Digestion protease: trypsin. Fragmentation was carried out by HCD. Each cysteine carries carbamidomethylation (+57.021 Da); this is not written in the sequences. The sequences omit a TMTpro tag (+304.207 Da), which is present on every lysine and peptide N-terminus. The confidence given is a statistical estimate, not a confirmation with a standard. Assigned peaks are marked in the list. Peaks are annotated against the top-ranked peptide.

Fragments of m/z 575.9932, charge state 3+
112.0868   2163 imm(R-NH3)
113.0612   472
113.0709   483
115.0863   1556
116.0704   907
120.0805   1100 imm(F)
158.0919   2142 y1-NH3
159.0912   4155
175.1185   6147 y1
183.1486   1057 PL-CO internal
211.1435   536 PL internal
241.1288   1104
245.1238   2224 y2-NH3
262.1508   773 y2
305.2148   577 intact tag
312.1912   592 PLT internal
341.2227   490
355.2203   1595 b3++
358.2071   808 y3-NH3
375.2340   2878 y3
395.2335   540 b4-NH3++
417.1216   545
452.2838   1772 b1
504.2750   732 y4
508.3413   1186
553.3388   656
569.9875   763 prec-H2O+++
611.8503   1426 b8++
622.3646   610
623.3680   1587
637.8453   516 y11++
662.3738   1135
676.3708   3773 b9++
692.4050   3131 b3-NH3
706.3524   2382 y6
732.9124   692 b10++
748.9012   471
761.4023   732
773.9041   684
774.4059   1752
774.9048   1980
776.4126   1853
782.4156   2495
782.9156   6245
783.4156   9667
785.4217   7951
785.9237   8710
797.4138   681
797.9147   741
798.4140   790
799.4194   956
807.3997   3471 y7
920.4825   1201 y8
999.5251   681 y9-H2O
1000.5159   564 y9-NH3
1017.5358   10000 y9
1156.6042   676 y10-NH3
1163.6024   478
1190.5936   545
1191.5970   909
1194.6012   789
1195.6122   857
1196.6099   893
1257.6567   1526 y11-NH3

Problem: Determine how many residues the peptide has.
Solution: 12 residues in total.

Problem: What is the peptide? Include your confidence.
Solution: FTRPLTMAELSR
Probability: 0.99

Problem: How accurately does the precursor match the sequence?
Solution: m/z (calc) = 575.9929; error = +0.6 ppm.

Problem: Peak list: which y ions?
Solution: y1, y2, y3, y4, y6, y7, y8, y9 and y11.

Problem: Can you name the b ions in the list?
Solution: b1, b3, b8, b9 and b10.

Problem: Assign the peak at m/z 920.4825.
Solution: m/z 920.4825, ion y8, the last 8 residues (LTMAELSR), charge 1+.